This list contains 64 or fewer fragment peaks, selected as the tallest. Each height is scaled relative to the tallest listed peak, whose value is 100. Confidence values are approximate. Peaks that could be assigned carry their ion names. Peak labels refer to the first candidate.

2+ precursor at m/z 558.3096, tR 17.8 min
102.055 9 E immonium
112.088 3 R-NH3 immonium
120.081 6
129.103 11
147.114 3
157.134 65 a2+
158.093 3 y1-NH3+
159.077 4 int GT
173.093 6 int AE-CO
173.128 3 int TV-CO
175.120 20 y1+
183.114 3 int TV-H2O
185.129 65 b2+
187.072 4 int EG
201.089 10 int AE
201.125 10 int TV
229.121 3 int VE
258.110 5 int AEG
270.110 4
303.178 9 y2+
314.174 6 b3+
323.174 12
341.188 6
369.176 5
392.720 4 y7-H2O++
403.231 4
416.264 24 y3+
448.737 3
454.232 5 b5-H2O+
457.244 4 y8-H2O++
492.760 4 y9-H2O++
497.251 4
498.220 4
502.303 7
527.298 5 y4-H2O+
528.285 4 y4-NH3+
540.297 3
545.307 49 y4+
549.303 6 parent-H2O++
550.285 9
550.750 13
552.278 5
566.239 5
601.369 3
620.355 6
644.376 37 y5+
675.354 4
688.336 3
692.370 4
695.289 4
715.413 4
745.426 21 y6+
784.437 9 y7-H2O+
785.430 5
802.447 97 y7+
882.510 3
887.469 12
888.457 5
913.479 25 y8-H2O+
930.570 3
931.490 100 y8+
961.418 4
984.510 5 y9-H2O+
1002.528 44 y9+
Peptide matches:
1. LAEGTVELQR, probability 99%
PTMs: none
Chemical formula: C47H82N14O17
Precursor error: +5.7 ppm
Source protein: D-lactate dehydrogenase (cytochrome) (C3Y92_11995, A0A4P6HL31)
Position in protein: 415-424
Order taken from the database: none

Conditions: Conditions of this sample: material: cells; genotype: wild type; treatment: electron donor: methanol; dose: 20 mM; medium: sulfate basal medium with cobalt and vitamin B12; time: mid-exponential phase. Proteins were cut into peptides with trypsin. Spectra were acquired by HCD fragmentation; the instrument was Orbitrap Exploris 480.